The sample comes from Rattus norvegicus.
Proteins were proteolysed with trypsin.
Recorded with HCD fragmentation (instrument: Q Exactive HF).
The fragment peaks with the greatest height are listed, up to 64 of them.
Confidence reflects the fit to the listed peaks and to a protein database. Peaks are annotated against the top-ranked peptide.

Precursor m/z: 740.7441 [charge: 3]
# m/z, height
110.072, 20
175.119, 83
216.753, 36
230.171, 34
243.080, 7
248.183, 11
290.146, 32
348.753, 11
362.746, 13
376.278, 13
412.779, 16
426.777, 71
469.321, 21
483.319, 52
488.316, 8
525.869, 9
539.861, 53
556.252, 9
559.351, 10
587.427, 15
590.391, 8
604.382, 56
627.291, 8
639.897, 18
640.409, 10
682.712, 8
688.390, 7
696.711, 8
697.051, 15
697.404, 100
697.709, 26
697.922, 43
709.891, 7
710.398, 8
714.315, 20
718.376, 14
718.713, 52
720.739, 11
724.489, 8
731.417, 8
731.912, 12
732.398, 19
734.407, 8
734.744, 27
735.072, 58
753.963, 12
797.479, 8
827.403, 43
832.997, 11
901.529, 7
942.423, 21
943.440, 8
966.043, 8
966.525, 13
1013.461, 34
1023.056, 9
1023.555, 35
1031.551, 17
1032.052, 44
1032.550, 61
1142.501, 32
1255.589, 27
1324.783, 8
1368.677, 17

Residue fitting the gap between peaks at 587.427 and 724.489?
That is a gap of 137.062, so it matches histidine (H) (residue mass 137.059).

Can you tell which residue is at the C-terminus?
Arginine, written R.

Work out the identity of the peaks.
175.119 y1 +R
290.146 y2 +D
556.252 y4 +HE
627.291 y5 +A
714.315 y6 +S
827.403 y7 +I
942.423 y8 +D
1013.461 y9 +A
1142.501 y10 +E
1255.589 y11 +L
1368.677 y12 +L
587.427 b1 +[TMT6plex]-K[TMT6plex]
724.489 b2 +H
362.746 b2++
426.777 b3++ +Q
483.319 b4++ +L
539.861 b5++ +L
604.382 b6++ +E
639.897 b7++ +A
697.404 b8++ +D
753.963 b9++ +I
797.479 b10++ +S
832.997 b11++ +A
901.529 b12++ +H
966.043 b13++ +E
1023.555 b14++ +D
734.744 parent-H2O+++
735.072 parent-NH3+++
110.072 Imm-H
230.171 cleaved tag

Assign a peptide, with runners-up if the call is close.
* [TMT6plex]-K[TMT6plex]HQLLEADISAHEDR - 99%

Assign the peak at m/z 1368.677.
m/z 1368.677 represents y12, namely the last 12 residues (LLEADISAHEDR), charge 1+.

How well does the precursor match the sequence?
The calculated m/z is 740.7428, so the error is +1.8 ppm.